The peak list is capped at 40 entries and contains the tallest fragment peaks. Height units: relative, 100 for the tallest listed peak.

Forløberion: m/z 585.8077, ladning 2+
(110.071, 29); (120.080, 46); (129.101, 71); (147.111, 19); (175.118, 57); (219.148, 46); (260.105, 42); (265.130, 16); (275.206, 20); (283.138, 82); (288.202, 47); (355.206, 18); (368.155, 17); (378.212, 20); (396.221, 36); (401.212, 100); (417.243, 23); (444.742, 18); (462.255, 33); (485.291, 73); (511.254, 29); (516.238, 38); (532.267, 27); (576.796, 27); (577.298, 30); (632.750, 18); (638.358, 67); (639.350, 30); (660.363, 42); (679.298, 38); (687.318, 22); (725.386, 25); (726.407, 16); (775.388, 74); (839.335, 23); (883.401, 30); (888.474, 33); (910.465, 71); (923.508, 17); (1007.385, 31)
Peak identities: 283.138 is b3 | 775.388 is y6 | 175.118 is y1 | 288.202 is y2 | 660.363 is y5 | 396.221 is b4 | 888.474 is y7 | 639.350 is b6 | 883.401 is b8 | 577.298 is parent-NH3++ | 511.254 is b5 | 576.796 is parent-H2O++ | 532.267 is y4 | 417.243 is y3 | 378.212 is b4-H2O | 444.742 is y7++ | 265.130 is b3-H2O
Candidate peptides:
#1 D(-18.01)GKLDKDEIR, probability 85%
Mass error: -2.7 ppm
Bond coverage: 7 of 9
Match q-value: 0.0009
From protein: Reticulocalbin-1 (RCN1, Q15293)

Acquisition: The sample analysed here came from Homo sapiens. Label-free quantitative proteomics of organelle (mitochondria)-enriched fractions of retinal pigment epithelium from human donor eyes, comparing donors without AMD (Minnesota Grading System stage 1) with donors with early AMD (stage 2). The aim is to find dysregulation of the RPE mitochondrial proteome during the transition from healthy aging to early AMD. Recorded for this sample: material: retinal pigment epithelium, organelle-enriched fraction; clinical group: early AMD (Minnesota Grading System stage 2). Enzyme used for proteolysis: trypsin. The instrument in this experiment was Orbitrap Fusion Lumos.